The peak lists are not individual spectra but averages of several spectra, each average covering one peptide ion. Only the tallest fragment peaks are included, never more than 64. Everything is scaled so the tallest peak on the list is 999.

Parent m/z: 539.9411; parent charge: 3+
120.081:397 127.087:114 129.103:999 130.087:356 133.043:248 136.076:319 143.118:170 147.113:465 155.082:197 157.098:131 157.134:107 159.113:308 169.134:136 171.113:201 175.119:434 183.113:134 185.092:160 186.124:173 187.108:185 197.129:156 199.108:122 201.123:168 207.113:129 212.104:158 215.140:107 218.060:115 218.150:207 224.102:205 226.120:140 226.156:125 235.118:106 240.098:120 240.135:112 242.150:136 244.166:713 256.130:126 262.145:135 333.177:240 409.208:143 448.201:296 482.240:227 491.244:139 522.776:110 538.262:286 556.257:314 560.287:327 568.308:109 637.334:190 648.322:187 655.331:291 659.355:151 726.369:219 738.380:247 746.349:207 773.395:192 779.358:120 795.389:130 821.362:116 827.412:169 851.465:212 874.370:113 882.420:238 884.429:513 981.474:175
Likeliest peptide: KELGGTC(cam)VNVGC(cam)VPK 0.99
PTMs: carbamidomethylation on C7 and carbamidomethylation on C12; Chemical formula: C67H116N20O22S2; Matched intensity: 30%; Protein match: Glutathione reductase (gor, P06715); Organism: Escherichia coli; Stretches of unproven order: K1-C7, G11-V13
Annotated peaks: 129.10 (y1-18); 244.17 (y2); 147.11 (y1); 130.09 (y1-17); 560.29 (y5); 133.04 (immonium C(cam)); 746.35 (b7); 773.40 (y7); 827.41 (b8-18); 659.36 (y6); 226.16 (y2-18); 240.14 (b2-18); 568.31 (b6-18)

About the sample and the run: The sample under study is from Escherichia coli. The fragmentation method was HCD.